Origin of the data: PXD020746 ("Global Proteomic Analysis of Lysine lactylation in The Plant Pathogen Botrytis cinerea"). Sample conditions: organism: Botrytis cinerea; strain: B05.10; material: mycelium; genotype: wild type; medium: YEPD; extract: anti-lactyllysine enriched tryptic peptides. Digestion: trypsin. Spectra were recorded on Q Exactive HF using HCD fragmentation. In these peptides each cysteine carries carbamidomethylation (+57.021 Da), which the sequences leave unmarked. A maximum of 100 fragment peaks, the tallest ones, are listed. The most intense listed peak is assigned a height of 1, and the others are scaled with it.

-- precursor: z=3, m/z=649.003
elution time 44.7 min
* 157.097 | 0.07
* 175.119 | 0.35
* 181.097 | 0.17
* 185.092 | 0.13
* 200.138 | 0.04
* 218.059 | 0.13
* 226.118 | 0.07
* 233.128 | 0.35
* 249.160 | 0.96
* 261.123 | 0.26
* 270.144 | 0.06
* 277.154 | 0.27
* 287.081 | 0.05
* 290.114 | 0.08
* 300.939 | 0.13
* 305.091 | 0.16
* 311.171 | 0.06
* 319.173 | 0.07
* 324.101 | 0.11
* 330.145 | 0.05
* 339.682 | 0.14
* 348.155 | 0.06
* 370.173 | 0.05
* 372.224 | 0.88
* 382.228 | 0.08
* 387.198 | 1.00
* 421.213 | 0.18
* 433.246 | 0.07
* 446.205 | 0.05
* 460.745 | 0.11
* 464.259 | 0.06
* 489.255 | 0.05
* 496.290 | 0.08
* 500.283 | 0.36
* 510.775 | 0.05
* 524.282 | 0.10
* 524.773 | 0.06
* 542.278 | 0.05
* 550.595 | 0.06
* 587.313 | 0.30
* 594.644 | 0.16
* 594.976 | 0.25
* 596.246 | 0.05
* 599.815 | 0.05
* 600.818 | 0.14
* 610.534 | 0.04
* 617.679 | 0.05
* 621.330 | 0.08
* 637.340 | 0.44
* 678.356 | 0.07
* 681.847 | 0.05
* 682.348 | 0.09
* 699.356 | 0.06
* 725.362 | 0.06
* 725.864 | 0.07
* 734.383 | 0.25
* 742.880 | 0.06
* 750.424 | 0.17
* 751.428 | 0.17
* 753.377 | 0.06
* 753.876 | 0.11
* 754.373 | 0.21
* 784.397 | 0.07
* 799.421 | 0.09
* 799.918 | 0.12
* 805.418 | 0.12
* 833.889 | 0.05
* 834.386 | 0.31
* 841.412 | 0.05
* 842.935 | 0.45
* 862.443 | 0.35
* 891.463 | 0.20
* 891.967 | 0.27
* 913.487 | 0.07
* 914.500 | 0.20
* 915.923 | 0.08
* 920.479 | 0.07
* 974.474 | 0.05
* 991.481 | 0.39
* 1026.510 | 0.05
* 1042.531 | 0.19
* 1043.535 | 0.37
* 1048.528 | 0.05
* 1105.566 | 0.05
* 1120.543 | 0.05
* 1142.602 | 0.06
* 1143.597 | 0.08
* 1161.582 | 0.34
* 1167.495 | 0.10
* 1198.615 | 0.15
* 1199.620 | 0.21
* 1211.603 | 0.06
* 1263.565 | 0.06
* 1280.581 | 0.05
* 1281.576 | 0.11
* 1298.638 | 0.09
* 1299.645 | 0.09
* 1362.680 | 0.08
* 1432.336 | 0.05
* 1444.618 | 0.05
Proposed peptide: YPSLSVHGIEGAFSQPGAK 90%
Modified residues: none
Formula: C88H133N23O27
Explained intensity: 40%
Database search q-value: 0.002
Neutral mass: 1943.987 Da
Peak identities: y2-H2O (200.138), internal PGA (226.118), a2 (233.128), b2 (261.123), b3-H2O (330.145), b3 (348.155), internal SQPG (370.173), y4 (372.224), b8 2+ (421.213), y5 (500.283), b10 2+ (542.278), y6 (587.313), y18 3+ (594.644), y18 3+ isotope (594.976), y14 2+ (699.356), y7 (734.383), y15 2+ (742.880), b7 (784.397), y16 2+ (799.421), y16 2+ isotope (799.918), y8 (805.418), b8 (841.412), y17 2+ (842.935), y9 (862.443), y18 2+ (891.463), y18 2+ isotope (891.967), y10 (991.481), y12 (1161.582), b12 (1211.603), y13 (1298.638), y13 isotope (1299.645)
Probably co-isolated: IYCGSYGVEYIHIPDR (3+), giving y1 (175.119), b2 (277.154), y3 (387.198), y5 (637.340), y6 (750.424), y7 (913.487), y8 (1042.531), y10 (1198.615)